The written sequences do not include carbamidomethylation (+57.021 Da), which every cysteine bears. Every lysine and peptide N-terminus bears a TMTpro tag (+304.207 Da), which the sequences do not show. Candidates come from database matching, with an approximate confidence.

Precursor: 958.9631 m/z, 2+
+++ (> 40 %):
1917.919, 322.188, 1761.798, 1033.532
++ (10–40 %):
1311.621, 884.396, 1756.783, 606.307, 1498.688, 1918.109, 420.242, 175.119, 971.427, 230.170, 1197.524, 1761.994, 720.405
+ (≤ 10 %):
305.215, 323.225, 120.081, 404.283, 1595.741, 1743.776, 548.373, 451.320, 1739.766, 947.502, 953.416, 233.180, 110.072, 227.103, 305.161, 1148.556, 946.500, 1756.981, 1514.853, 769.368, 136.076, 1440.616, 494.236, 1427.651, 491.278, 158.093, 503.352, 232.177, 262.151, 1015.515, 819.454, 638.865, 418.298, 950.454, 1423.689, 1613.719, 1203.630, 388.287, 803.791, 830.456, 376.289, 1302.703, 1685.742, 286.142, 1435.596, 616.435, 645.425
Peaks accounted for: y2 322.19 | y9 1033.53 | y11 1311.62 | b5 884.40 | b3 606.31 | b1 420.24 | y1 175.12 | b6 971.43 | b8 1197.52 | y6 720.41 | whole tag 305.22 | imm F 120.08 | b12 1595.74 | b6-H2O 953.42 | PE internal 227.10 | y2-NH3 305.16 | y10 1148.56 | y8 946.50 | b4 769.37 | imm Y 136.08 | y4 494.24 | b2 491.28 | y1-NH3 158.09 | y9-H2O 1015.52 | parent-NH3++ 950.45 | b10 1423.69 | LGD internal 286.14
Likeliest peptide: DADYDSPELLGDFR
Confidence in the match: 0.99
Modifications: only the fixed ones | Calculated monoisotopic mass: 1915.9124 Da | Error: -0.4 ppm | From protein: SURP and G-patch domain-containing protein 2 isoform X1 (SUGP2, A0A9F2QYI2) | Protein's organism: Python bivittatus | Neutral mass: 1915.912 Da

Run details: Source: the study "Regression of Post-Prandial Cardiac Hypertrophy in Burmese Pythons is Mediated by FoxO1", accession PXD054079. The sample is from Python bivittatus. Experimental condition: material: heart ventricle tissue; mixed: pooled feeding timepoints (TMT multiplex). For digestion, trypsin was used. Tandem mass spectra were obtained on Q Exactive HF-X. Multiply charged fragments may be listed at their singly charged m/z, since the data were charge-deconvoluted.